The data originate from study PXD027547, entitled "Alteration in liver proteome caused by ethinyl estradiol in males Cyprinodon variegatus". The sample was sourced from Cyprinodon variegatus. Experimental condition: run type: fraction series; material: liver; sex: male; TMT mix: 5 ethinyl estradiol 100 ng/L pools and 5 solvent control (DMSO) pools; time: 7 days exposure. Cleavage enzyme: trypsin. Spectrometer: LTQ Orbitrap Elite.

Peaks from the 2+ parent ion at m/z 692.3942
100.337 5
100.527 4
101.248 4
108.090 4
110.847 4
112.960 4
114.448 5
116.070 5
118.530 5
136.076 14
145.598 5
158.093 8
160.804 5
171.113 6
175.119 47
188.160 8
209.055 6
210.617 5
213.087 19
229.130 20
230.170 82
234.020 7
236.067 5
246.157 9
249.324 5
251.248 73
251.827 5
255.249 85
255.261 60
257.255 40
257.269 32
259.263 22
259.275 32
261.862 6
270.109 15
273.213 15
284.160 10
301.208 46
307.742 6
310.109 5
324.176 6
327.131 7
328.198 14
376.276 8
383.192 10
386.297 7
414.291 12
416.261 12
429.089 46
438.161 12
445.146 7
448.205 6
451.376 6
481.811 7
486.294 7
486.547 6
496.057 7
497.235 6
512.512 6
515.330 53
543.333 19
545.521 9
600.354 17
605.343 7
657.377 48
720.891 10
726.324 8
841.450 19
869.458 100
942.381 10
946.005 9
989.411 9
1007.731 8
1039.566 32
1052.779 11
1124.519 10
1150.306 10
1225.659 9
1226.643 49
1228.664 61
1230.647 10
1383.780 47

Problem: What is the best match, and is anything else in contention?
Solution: [TMT6plex]-ALEGGPDVAVAR
Chance of being right: 0.99

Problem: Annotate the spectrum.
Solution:
158.093 → y_1-NH3
175.119 → y_1
229.130 → y_2-NH3
230.170 → tag ion
246.157 → y_2
270.109 → int(GPD)
273.213 → a_1
301.208 → b_1
327.131 → int(GGPD)
328.198 → y_3-NH3
383.192 → int(PDVA)
386.297 → a_2
414.291 → b_2
416.261 → y_4
515.330 → y_5
543.333 → b_3
600.354 → b_4
657.377 → b_5
841.450 → y_9
869.458 → b_7
1039.566 → b_9
1383.780 → precursor

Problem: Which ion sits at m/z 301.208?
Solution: m/z 301.208, ion b_1, the first residue (A), charge 1+.

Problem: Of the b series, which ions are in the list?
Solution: b1, b2, b3, b4, b5, b7 and b9.

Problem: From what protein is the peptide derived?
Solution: Cytochrome c oxidase assembly factor 7 (A0A3Q2DF89), residues 123 to 134.